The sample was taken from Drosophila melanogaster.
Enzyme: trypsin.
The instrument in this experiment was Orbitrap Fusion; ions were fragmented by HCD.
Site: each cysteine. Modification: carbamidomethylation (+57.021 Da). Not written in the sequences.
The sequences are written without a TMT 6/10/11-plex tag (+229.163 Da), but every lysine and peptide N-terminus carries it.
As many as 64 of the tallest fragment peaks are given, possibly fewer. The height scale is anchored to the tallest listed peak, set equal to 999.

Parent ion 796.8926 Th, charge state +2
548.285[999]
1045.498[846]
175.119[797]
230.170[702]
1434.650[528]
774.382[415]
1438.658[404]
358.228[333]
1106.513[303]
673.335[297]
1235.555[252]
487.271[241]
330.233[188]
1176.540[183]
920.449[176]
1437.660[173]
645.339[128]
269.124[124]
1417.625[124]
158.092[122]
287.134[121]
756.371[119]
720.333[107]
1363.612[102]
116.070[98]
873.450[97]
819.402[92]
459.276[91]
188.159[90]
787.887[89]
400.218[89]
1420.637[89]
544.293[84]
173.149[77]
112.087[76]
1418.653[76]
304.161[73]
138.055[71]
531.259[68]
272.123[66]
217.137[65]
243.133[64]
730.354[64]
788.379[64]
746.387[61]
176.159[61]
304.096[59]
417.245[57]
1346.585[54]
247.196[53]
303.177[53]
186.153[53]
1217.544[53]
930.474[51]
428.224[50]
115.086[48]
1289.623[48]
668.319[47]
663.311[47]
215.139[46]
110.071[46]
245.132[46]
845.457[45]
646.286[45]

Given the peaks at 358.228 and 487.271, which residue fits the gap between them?
Observed difference: 129.043. Matching residue: glutamate (E). Residue mass: 129.043.

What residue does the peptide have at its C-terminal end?
R, that is, arginine.

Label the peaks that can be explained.
- 175.119: y1
- 304.161: y2
- 417.245: y3
- 548.285: y4
- 663.311: y5
- 720.333: y6
- 819.402: y7
- 920.449: y8
- 1106.513: y10
- 1235.555: y11
- 358.228: b1
- 487.271: b2
- 544.293: b3
- 673.335: b4
- 774.382: b5
- 873.450: b6
- 930.474: b7
- 1045.498: b8
- 1176.540: b9
- 1289.623: b10
- 1418.653: b11
- 158.092: y1-NH3
- 287.134: y2-NH3
- 400.218: y3-NH3
- 531.259: y4-NH3
- 646.286: y5-NH3
- 1217.544: y11-H2O
- 756.371: b5-H2O
- 330.233: a1
- 459.276: a2
- 645.339: a4
- 746.387: a5
- 845.457: a6
- 787.887: parent-H2O++
- 788.379: parent-NH3++
- 215.139: internal LE-CO
- 217.137: internal ML-CO
- 243.133: internal LE
- 245.132: internal ML
- 272.123: internal VGD
- 304.096: internal GDM
- 112.087: imm(R-NH3)
- 230.170: intact tag

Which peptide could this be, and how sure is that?
  QEGETVGDMLER	very high

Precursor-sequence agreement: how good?
With a calculated m/z of 796.8930, the error comes to -0.5 ppm.

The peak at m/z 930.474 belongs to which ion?
The m/z 930.474 peak is b7, meaning the first 7 residues (QEGETVG), charge 1+.

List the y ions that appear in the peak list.
y1, y2, y3, y4, y5, y6, y7, y8, y10 and y11.

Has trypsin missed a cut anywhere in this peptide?
None.